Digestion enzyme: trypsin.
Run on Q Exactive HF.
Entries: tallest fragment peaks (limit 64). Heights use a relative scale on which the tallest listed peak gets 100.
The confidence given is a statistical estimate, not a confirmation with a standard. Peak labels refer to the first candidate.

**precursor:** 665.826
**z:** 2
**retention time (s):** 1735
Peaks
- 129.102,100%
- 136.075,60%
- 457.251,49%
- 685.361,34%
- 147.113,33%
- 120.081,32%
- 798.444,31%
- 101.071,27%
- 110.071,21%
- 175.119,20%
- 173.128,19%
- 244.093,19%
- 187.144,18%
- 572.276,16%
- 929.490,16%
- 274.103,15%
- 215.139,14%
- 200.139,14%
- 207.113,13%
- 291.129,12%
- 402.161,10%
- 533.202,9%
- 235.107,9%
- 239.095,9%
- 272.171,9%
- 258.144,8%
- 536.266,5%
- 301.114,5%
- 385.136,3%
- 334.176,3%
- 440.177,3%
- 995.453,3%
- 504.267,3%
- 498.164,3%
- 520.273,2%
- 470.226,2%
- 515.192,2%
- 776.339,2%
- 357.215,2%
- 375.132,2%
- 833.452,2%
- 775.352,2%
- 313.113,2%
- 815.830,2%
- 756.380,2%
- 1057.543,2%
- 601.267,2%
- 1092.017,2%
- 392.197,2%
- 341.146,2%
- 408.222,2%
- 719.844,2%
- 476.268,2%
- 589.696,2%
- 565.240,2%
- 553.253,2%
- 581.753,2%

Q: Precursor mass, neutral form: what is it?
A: A neutral mass of 1329.637 Da follows from (m/z − 1.00728) × 2.

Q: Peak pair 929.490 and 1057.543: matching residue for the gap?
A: The interval measures 128.053 and matches glutamine (Q), residue mass 128.059.

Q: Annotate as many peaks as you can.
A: imm(Q) at 101.071 | y1 at 175.119 | b3 at 274.103 | internal GDQ at 301.114 | y6-H2O 2+ at 334.176 | internal DQM at 375.132 | b4-NH3 at 385.136 | b4 at 402.161 | y4 at 457.251 | b5-H2O at 515.192 | y9-H2O 2+ at 520.273 | b5 at 533.202 | y5 at 572.276 | y6 at 685.361 | y7 at 798.444 | y8 at 929.490 | y9 at 1057.543

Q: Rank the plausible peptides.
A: TGDQMILDGPQR, near certain

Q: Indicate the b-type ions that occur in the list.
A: b3, b4 and b5.

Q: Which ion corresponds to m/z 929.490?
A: For m/z 929.490, the assignment is y8: the last 8 residues (MILDGPQR), charge 1+.

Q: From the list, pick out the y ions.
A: y1, y4, y5, y6, y7, y8 and y9.